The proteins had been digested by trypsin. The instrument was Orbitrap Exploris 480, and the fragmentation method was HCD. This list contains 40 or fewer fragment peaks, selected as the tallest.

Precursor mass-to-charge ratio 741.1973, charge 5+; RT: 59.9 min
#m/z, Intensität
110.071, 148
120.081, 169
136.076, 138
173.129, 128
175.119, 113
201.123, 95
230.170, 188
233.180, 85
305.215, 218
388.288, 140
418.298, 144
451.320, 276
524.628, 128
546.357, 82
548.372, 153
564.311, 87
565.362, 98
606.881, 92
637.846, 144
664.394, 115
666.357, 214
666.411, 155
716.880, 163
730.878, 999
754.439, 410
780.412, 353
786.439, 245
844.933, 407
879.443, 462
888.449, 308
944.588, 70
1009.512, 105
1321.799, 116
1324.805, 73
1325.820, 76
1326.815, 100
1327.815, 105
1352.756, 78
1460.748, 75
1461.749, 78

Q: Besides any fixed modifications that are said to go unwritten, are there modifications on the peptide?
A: Yes. The peptide carries the following: a TMTpro tag on the N-terminus, oxidation on M18, a TMTpro tag on K21 and a TMTpro tag on K24.

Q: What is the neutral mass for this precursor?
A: 3700.950 Da, the result of (m/z minus 1.00728) times 5.

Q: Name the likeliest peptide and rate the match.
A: {"(+304.21)-IREYFGGFGEVESIELPM(+15.99)DNK(+304.21)TNK(+304.21)": "secure, 99%"}

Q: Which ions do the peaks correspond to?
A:
- 730.878: b10^2
- 879.443: b13-18^2
- 754.439: y8-64^2
- 844.933: b12^2
- 780.412: b11^2
- 888.449: b13^2
- 451.320: y1
- 786.439: y8^2
- 305.215: intact tag
- 666.357: b9^2
- 120.081: immonium F
- 666.411: y3
- 637.846: b8^2
- 418.298: b1
- 136.076: immonium Y
- 173.129: int(SI-28)
- 524.628: y8^3
- 664.394: y6^2
- 1009.512: b15^2
- 565.362: y2
- 201.123: int(SI)
- 606.881: y5^2
- 564.311: b7^2
- 1461.749: b10 M+1
- 1460.748: b10

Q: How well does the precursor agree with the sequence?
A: Theoretical m/z = 741.1991, thus error = -2.5 ppm.